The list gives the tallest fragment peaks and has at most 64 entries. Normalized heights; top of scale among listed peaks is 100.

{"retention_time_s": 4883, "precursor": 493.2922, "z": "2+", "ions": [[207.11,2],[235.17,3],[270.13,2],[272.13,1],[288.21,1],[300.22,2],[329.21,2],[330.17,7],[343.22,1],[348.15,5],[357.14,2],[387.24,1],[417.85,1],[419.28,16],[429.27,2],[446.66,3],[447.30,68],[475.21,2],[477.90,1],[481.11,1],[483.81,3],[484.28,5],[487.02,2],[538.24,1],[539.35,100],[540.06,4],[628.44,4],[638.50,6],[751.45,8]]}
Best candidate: FSLVPVAPR (confidence 0.99)
Elemental formula: C47H76N12O11
Share of listed intensity explained: 86%
Species: Prymnesium parvum
Peaks accounted for: 539.35: y5, 447.30: b4, 419.28: a4, 751.45: y7, 330.17: b3-H2O, 638.50: y6, 348.15: b3, 484.28: parent-H2O²⁺, 235.17: b2, 270.13: y5²⁺

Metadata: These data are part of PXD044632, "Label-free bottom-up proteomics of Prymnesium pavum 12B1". The sample was taken from Prymnesium parvum. Sample conditions: strain: 12B1; material: lyophilized cell pellet; extract: tryptic peptides (urea/SDS lysate). Digest: trypsin. Recorded with CID fragmentation (instrument: Orbitrap Fusion). The fragment scans are low resolution (about ±0.5 m/z).